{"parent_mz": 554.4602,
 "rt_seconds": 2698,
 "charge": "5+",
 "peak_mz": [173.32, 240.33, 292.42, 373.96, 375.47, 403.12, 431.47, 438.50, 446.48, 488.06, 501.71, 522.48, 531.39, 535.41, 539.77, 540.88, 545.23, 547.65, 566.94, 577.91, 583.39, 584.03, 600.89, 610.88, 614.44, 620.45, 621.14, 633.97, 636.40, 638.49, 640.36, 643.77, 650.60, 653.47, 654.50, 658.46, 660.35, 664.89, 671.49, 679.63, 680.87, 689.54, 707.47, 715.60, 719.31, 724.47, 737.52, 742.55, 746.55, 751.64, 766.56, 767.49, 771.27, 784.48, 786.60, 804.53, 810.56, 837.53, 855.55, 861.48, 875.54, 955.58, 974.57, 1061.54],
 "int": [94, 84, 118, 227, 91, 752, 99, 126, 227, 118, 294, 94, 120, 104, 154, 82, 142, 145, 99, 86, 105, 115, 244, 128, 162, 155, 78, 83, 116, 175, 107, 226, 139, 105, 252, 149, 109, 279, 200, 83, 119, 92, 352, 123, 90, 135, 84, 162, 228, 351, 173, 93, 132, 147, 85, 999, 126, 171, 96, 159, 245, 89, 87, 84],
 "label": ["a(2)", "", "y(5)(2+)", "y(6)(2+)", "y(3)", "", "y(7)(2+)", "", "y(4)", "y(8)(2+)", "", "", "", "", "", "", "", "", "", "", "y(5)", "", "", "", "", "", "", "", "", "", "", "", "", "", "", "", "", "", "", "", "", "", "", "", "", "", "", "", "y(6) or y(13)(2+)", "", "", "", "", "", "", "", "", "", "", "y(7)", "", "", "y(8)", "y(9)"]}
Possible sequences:
- LSEKC(+57.02)DSSLEKDEDASLDYHAISR 0.99
Elemental formula: C114H182N32O46S
Calculated monoisotopic mass: 2767.2607 Da
Explained intensity: 15%
Cleavages seen: 7 of 23
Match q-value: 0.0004
From protein: Ankyrin-2 isoform X1 (ANK2, A0ABM5GJJ7)
Stretches of unproven order: L1-A15, I22-R24

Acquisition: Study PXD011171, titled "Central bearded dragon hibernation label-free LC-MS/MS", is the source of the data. Taxonomy: Pogona vitticeps. The protein sample was treated with trypsin for digestion. MS instrument: Orbitrap Fusion Lumos. Fragment m/z values are accurate only to about 0.5.